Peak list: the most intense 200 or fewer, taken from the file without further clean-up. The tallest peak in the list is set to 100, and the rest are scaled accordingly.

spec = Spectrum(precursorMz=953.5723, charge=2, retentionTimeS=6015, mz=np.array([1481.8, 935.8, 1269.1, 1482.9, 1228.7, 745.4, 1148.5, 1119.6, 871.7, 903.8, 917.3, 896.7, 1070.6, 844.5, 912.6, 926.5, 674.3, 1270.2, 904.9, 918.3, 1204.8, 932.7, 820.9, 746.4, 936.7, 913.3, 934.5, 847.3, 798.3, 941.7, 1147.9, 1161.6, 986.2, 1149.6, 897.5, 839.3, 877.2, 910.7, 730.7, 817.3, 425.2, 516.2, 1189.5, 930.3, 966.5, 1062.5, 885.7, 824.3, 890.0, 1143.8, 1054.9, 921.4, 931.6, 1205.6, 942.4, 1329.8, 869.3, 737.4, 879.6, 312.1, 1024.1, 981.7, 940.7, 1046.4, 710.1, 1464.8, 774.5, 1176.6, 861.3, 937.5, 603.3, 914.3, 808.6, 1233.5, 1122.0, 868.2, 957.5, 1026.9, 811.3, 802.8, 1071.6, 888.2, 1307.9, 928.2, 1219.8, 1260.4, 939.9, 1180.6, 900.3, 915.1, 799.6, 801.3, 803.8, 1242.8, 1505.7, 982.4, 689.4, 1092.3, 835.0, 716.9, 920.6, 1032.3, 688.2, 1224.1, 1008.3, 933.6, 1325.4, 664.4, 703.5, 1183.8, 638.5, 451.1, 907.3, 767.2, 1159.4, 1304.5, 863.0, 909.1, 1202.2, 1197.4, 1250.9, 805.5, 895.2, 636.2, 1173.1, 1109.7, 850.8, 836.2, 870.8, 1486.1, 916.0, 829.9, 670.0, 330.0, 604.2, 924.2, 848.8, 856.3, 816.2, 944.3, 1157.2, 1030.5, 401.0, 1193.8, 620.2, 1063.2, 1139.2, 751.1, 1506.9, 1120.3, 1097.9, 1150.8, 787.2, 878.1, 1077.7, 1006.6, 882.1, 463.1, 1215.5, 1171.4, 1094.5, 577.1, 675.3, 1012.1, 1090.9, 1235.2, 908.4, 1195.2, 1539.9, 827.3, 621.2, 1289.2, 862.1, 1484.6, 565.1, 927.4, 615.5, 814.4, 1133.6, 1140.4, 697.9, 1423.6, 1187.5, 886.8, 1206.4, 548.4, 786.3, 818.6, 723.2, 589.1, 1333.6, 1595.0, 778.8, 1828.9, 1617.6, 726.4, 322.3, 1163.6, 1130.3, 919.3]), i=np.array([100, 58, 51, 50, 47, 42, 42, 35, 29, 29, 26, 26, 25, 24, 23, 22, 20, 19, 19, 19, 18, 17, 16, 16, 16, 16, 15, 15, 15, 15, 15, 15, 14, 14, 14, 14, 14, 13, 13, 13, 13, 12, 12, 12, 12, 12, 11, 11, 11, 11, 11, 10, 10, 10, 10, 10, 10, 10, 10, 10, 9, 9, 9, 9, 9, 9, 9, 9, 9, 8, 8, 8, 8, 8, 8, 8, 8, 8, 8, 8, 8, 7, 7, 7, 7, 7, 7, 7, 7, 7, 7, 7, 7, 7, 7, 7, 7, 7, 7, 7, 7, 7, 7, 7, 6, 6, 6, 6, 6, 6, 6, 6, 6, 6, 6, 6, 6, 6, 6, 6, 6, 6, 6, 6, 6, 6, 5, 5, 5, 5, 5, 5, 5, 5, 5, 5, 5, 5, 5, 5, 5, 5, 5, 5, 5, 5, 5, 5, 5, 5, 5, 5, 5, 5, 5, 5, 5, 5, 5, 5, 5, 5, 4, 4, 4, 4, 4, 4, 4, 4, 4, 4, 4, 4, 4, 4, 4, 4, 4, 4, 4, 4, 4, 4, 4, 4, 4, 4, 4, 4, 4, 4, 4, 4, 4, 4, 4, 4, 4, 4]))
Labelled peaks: b3 = 312.1, b4 = 425.2, y4 = 516.2, y5 = 603.3, y6 = 674.3, y6 isotope = 675.3, y7 = 745.4, y7 isotope = 746.4, y8 = 844.5, b9-H2O = 931.6, y9 = 957.5, b10 = 1062.5, y10 = 1070.6, y10 isotope = 1071.6, b11 = 1161.6, a12 = 1204.8, y14-NH3 = 1464.8, y14 = 1481.8, y14 isotope = 1482.9, y15 = 1595.0
First choice: LPTLPNSLLLVAASDLLR (prob. 99%)
Mods: none
Calculated mass: 1905.1299 Da
Precursor error: +0.1 ppm
Share of listed intensity explained: 20%
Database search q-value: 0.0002
Observed mass: 1905.130 Da

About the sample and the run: The protein sample was treated with trypsin for digestion. Fragmentation mode: CID. Expect fragment mass errors of up to 0.5 m/z.